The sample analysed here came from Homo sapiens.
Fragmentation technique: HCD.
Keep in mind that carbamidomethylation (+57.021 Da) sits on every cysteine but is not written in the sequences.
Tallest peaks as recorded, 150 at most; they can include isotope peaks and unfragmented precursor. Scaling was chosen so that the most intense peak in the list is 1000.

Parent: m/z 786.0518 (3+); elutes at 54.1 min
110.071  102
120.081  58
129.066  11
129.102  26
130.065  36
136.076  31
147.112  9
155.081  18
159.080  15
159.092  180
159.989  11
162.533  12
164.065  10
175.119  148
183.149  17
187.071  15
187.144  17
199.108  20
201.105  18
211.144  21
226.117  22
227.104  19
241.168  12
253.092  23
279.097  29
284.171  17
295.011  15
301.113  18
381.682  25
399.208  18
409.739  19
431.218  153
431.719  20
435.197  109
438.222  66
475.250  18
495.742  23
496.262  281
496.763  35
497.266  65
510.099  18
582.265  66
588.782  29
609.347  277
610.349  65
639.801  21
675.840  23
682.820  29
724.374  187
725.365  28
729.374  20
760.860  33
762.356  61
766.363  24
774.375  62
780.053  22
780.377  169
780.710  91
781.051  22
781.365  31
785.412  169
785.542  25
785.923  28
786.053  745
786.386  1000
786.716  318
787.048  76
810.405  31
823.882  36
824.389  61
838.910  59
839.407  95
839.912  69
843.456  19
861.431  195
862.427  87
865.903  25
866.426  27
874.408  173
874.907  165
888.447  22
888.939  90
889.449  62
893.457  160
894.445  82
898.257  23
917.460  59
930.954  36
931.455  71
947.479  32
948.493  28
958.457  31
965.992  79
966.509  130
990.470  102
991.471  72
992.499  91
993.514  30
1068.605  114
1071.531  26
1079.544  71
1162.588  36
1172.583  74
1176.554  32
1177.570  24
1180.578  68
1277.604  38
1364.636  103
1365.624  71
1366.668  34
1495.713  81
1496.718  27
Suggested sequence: RYDFPTLVSTWEHDLPSHR
Match probability: 0.99
Mods: none
Molecular formula: C107H154N30O31
Calculated monoisotopic mass: 2355.1396 Da
Mass error: -2.6 ppm
Matched intensity: 73%
Bond coverage: 15 of 18
Precursor neutral mass: 2355.134 Da
Ion assignments:
m/z 110.071: imm H
m/z 120.081: imm F
m/z 136.076: imm Y
m/z 159.092: imm W
m/z 175.119: y1
m/z 183.149: internal LP-CO
m/z 199.108: internal PT
m/z 211.144: internal LP
m/z 253.092: internal HD
m/z 279.097: internal YD
m/z 381.682: b6-H2O^2
m/z 399.208: y3
m/z 431.218: y7^2
m/z 431.719: y7^2 13C
m/z 435.197: b3
m/z 438.222: b7-H2O^2
m/z 495.742: y8^2
m/z 496.262: y4
m/z 497.266: y4 13C
m/z 582.265: b4
m/z 588.782: y9^2
m/z 609.347: y5
m/z 610.349: y5 13C
m/z 682.820: y11^2
m/z 724.374: y6
m/z 762.356: b6-H2O
m/z 780.053: parent-H2O^3
m/z 780.377: b6
m/z 786.053: parent^3
m/z 786.386: parent^3 13C
m/z 786.716: parent^3 13C2
m/z 787.048: parent^3 13C3
m/z 839.407: y14^2
m/z 839.912: y14^2 13C
m/z 861.431: y7
m/z 865.903: b14-NH3^2
m/z 874.408: b14^2
m/z 874.907: b14^2 13C
m/z 893.457: b7
m/z 930.954: b15^2
m/z 931.455: b15^2 13C
m/z 990.470: y8
m/z 991.471: y8 13C
m/z 992.499: b8
m/z 1079.544: b9
m/z 1162.588: b10-H2O
m/z 1176.554: y9
m/z 1180.578: b10
m/z 1277.604: y10
m/z 1364.636: y11
m/z 1366.668: b11
m/z 1495.713: b12
m/z 1496.718: b12 13C